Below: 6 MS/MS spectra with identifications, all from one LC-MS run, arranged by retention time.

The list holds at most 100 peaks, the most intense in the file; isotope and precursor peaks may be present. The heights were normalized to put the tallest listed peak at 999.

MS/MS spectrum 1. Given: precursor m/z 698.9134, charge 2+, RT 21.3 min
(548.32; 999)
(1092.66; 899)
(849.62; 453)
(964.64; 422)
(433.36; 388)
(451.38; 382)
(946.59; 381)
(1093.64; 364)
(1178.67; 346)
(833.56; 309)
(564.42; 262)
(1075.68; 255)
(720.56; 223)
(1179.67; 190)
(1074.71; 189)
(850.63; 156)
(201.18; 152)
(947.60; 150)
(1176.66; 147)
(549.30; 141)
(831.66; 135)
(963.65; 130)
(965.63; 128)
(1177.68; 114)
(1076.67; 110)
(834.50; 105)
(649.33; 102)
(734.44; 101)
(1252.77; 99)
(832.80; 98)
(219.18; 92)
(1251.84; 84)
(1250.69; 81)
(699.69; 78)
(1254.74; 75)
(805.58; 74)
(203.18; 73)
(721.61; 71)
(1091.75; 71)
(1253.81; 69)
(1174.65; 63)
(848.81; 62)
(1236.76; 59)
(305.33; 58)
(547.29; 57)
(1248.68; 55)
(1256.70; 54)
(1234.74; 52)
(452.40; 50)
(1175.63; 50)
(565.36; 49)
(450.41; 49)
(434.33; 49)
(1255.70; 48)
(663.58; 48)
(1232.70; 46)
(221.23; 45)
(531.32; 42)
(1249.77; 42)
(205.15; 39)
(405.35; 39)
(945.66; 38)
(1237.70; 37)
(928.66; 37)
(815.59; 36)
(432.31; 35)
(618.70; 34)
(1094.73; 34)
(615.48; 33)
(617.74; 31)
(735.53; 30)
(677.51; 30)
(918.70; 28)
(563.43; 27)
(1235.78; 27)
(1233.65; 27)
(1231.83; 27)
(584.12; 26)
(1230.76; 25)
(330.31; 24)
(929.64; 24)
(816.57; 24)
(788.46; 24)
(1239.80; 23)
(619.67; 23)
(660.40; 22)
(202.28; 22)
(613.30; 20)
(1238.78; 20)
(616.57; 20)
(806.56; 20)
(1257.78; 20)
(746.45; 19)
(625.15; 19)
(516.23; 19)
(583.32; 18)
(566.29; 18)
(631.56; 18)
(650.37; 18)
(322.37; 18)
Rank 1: [+304.2054]-QDEGVLK[+304.2054]
How sure: 98%
Formula: C47[13C]14H105N15[15N]2O19
Precursor mass error: -4.3 ppm
Protein: Peptidyl-prolyl cis-trans isomerase FKBP4 (Fkbp4, Q9QVC8)
Identified fragments: b2 (548.32) | y5 (849.62) | y6 (964.64) | b1 (433.36) | y1 (451.38) | b6 (946.59) | b5 (833.56) | y2 (564.42) | y4 (720.56) | y5 13C (850.63) | b2 13C (549.30) | y5-H2O (831.66) | y6 13C (965.63) | b5 13C (834.50) | a3 (649.33) | b4 (734.44) | y4 13C (721.61) | y1 13C (452.40) | y2 13C (565.36) | y3 (663.58) | b2-NH3 (531.32) | a1 (405.35) | b6-H2O (928.66) | b5-H2O (815.59) | b4 13C (735.53) | b3 (677.51) | b3-NH3 (660.40)

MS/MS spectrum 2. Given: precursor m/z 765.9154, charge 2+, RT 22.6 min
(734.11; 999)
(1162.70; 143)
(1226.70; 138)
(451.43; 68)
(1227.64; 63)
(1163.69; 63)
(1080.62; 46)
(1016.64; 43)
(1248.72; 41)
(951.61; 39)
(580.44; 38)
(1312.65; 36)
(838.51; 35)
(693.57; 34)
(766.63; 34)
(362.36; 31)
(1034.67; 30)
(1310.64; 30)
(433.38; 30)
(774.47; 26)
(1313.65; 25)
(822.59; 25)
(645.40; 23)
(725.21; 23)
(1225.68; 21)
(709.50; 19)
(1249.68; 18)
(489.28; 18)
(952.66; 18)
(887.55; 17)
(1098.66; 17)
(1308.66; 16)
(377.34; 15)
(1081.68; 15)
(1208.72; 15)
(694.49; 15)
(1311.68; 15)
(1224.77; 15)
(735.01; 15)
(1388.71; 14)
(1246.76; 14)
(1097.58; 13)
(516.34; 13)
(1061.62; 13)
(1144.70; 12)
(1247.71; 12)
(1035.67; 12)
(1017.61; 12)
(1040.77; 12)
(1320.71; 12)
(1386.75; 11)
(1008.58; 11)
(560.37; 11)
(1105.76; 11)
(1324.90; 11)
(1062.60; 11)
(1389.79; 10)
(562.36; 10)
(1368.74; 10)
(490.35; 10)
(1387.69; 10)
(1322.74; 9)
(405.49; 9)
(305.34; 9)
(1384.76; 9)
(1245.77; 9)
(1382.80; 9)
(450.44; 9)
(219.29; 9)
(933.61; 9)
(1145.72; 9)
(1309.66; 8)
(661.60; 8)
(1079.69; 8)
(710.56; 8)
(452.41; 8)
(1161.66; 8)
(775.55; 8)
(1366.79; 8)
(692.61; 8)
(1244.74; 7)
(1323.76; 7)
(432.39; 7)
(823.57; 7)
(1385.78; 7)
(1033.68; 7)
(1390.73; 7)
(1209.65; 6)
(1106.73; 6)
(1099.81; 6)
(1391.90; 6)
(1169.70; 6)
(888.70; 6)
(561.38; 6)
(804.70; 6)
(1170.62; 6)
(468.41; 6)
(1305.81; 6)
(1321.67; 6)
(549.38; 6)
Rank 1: [+304.2054]-GAM[+15.9949]EELEK[+304.2054]
How sure: 85%
Other candidates: something else, probability 15%
Formula: C51[13C]14H111N15[15N]2O22S
Precursor mass error: -3.8 ppm
Identified fragments: y1 (451.43) | b5 (838.51) | y3 (693.57) | b1 (362.36) | y4 (822.59) | y3 13C (694.49) | y1 13C (452.41) | y4 13C (823.57)

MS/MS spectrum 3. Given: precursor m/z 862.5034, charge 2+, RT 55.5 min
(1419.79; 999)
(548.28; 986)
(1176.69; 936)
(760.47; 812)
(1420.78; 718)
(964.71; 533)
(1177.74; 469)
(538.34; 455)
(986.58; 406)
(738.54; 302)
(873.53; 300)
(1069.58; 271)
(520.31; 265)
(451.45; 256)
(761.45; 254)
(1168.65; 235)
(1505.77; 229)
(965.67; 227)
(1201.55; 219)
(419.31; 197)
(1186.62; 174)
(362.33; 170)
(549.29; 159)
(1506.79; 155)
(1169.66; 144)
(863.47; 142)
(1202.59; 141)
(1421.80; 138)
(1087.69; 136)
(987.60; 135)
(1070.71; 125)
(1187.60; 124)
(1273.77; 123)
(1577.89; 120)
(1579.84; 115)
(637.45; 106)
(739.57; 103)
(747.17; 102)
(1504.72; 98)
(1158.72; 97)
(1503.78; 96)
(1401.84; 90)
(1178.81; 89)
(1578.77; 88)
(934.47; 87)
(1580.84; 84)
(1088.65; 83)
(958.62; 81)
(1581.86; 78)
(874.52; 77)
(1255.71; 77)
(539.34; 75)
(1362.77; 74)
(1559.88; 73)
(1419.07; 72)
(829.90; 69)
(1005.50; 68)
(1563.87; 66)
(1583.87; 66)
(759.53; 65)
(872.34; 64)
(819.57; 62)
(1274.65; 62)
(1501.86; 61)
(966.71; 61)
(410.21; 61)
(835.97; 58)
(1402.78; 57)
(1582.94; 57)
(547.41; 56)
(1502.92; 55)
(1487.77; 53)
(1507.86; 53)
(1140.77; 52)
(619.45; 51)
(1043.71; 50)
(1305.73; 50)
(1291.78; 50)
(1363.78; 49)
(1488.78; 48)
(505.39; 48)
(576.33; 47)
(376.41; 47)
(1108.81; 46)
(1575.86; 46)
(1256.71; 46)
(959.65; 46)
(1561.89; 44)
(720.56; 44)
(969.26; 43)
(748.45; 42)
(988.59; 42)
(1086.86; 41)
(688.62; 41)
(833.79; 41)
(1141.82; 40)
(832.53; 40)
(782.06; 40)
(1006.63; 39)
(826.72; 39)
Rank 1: [+304.2054]-GGEPDLLTVSK[+304.2054]
How sure: 99%
Formula: C62[13C]14H130N18[15N]2O24
Precursor mass error: -3.2 ppm
Protein: Nucleolar GTP-binding protein 2 (Gnl2, F7ENI9)
Identified fragments: b3 (548.28) | y8 (1176.69) | b5 (760.47) | y6 (964.71) | y8 13C (1177.74) | y2 (538.34) | b7 (986.58) | y4 (738.54) | b6 (873.53) | b8-H2O (1069.58) | a3 or y2-H2O (520.31) | y1 (451.45) | b5 13C (761.45) | b9-H2O (1168.65) | y6 13C (965.67) | b2 (419.31) | b9 (1186.62) | b1 (362.33) | b3 13C (549.29) | b9-H2O 13C (1169.66) | b8 (1087.69) | b7 13C (987.60) | b8-H2O 13C (1070.71) | b9 13C (1187.60) | b10 (1273.77) | y3 (637.45) | y4 13C (739.57) | y8-H2O or a9 (1158.72) | b8 13C (1088.65) | a7 (958.62) | b6 13C (874.52) | b10-H2O (1255.71) | y2 13C (539.34) | y10 (1362.77) | b10 13C (1274.65) | y3-H2O (619.45) | y9 (1305.73) | y10 13C (1363.78) | b10-H2O 13C (1256.71) | y4-H2O (720.56)

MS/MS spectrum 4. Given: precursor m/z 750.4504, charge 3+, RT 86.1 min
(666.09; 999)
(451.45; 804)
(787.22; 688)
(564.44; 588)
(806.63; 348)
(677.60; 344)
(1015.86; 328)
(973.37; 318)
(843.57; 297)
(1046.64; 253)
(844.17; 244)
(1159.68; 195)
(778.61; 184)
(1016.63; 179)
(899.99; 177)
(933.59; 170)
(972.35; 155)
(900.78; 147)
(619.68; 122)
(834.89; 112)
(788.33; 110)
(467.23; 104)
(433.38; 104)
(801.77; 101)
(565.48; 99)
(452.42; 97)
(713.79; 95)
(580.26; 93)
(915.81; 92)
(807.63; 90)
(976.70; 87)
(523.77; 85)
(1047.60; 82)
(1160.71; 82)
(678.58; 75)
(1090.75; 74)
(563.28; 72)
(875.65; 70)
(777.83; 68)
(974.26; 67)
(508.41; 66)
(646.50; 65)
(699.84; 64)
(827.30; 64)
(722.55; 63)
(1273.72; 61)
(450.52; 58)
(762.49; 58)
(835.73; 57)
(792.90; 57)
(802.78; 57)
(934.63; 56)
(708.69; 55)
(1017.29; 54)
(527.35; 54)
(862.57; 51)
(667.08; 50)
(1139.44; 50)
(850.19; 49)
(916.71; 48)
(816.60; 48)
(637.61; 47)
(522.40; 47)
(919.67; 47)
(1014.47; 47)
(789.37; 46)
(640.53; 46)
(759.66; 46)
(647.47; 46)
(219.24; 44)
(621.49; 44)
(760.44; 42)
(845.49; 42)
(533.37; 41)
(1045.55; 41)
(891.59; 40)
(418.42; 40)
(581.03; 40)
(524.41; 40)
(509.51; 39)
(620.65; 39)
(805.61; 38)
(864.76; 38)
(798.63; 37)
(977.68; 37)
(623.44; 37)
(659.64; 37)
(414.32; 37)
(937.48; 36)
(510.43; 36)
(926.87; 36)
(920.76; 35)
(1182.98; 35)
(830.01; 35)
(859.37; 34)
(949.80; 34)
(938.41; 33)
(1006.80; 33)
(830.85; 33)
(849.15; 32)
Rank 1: [+304.2054]-QSVDQALLNGLELLK[+304.2054]
How sure: 99%
Formula: C86[13C]14H173N25[15N]2O30
Precursor mass error: +1.8 ppm
Identified fragments: b10^2 (666.09) | y1 (451.45) | b12^2 (787.22) | y2 (564.44) | y4 (806.63) | y3 (677.60) | b13^2 (843.57) | b7 (1046.64) | b8 (1159.68) | b14^2 or y14-H2O^2 (899.99) | b6 (933.59) | b1 (433.38) | y2 13C (565.48) | y1 13C (452.42) | b11-H2O^2 (713.79) | b8^2 (580.26) | y4 13C (807.63) | y6 (976.70) | b7^2 (523.77) | b7 13C (1047.60) | b8 13C (1160.71) | y3 13C (678.58) | y7 (1090.75) | b9 (1273.72) | b6 13C (934.63) | b5 (862.57) | y5 (919.67) | b5-NH3 (845.49) | y6 13C (977.68) | y5 13C (920.76)

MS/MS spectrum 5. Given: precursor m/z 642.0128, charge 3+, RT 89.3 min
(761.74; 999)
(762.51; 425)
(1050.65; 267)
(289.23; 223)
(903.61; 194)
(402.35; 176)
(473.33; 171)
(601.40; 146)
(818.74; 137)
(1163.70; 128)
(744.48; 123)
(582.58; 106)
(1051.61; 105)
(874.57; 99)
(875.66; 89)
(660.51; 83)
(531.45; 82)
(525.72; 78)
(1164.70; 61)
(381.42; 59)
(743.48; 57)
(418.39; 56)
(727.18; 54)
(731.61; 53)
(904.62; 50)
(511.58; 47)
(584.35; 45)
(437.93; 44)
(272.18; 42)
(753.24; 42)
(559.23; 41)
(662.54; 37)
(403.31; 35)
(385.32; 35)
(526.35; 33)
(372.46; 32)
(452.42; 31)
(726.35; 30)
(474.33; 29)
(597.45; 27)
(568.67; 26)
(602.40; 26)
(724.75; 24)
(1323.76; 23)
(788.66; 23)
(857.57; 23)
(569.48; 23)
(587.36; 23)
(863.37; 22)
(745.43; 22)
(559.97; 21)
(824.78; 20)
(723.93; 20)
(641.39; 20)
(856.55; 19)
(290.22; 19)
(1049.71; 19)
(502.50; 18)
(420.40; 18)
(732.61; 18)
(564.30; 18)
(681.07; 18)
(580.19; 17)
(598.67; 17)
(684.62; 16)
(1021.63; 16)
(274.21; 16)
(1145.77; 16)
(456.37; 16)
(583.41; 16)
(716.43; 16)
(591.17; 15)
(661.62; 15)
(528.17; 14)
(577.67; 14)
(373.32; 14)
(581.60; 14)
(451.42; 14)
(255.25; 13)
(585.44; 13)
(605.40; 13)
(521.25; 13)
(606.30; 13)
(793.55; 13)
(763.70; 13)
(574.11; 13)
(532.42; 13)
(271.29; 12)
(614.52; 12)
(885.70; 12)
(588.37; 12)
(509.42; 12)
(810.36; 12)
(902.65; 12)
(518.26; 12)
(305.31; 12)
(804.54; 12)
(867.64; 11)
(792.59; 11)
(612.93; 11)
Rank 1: [+304.2054]-LLEAGDFIC[+57.0215]QALNR
How sure: 99%
Formula: C77[13C]7H138N23[15N]O25S
Precursor mass error: -1.3 ppm
Protein: Hydroxymethylglutaryl-CoA lyase, mitochondrial (Hmgcl, P97519)
Identified fragments: b11^2 (761.74) | b7 (1050.65) | y2 (289.23) | b6 (903.61) | y3 (402.35) | y4 (473.33) | y5 (601.40) | b12^2 (818.74) | b8 (1163.70) | y6-NH3 (744.48) | b8^2 (582.58) | b7 13C (1051.61) | y7 (874.57) | b3 (660.51) | b2 (531.45) | b8 13C (1164.70) | y6^2 (381.42) | y6-H2O (743.48) | b1 (418.39) | b4 (731.61) | b6 13C (904.62) | y8^2 (511.58) | y5-NH3 (584.35) | y7^2 (437.93) | y2-NH3 (272.18) | b9^2 (662.54) | y3 13C (403.31) | y3-NH3 (385.32) | y4 13C (474.33) | y10^2 (597.45) | y5 13C (602.40) | b9 (1323.76) | b5 (788.66) | y6-NH3 13C (745.43) | y9-H2O^2 (559.97) | b4 13C (732.61) | b3 13C (661.62) | y5-NH3 13C (585.44) | b2 13C (532.42)

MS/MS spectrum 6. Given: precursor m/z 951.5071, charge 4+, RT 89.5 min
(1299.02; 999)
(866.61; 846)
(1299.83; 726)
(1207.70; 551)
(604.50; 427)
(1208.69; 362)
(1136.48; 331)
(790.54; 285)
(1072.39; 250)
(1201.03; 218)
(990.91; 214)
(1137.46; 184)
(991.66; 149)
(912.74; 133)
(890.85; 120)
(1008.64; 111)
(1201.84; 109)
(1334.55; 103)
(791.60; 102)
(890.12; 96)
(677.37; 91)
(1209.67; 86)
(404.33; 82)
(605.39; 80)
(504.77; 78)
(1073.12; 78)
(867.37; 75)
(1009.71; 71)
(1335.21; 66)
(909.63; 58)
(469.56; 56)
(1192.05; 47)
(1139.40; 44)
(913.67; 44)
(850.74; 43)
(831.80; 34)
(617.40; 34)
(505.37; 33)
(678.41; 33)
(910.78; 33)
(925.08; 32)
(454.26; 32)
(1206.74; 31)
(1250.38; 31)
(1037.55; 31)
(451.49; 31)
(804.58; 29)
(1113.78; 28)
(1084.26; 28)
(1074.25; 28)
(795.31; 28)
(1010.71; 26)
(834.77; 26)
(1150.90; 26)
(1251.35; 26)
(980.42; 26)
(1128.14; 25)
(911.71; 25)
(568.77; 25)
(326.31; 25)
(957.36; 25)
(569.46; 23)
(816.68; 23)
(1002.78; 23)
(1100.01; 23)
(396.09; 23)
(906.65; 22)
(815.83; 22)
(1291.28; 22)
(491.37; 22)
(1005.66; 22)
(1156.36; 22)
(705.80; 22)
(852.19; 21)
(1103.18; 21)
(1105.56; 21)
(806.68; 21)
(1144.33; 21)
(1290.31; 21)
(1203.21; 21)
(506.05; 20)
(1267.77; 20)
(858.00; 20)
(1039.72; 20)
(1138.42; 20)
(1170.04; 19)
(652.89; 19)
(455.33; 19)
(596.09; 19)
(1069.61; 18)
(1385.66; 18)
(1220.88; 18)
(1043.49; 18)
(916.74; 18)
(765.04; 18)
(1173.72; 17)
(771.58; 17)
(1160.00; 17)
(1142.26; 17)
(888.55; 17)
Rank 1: [+304.2054]-VSGELFAQAPVEQYPGIAVETVADSSRYFVIR
How sure: 90%
Formula: C166[13C]7H268N43[15N]O52
Precursor mass error: +2.9 ppm
Protein: Adaptin ear-binding coat-associated protein 1 (Necap1, P69682)
Identified fragments: y23^2 (1299.02) | y23^3 (866.61) | b9 (1207.70) | b9^2 (604.50) | b9 13C (1208.69) | y20^2 (1136.48) | b5 (790.54) | y19^2 (1072.39) | y21^2 (1201.03) | y18^2 (990.91) | b14^2 (912.74) | b7 (1008.64) | y24^2 (1334.55) | b5 13C (791.60) | y24^3 (890.12) | b4 (677.37) | b1 (404.33) | b7 13C (1009.71) | b4 13C (678.41) | y22^2 (1250.38) | b2 (491.37)

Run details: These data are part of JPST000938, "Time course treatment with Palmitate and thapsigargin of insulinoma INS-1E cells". The analysed material came from Rattus rattus. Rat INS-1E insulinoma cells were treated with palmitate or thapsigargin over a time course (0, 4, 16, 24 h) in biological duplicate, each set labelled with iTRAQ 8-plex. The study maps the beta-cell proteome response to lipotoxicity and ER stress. Recorded for this sample: material: INS-1E insulinoma cells; strain: INS-1E. Proteolysis was carried out with trypsin. The measurements used LTQ Orbitrap Velos as the mass spectrometer and CID for fragmentation. Fragment masses are of low resolution, good to about 0.5 m/z.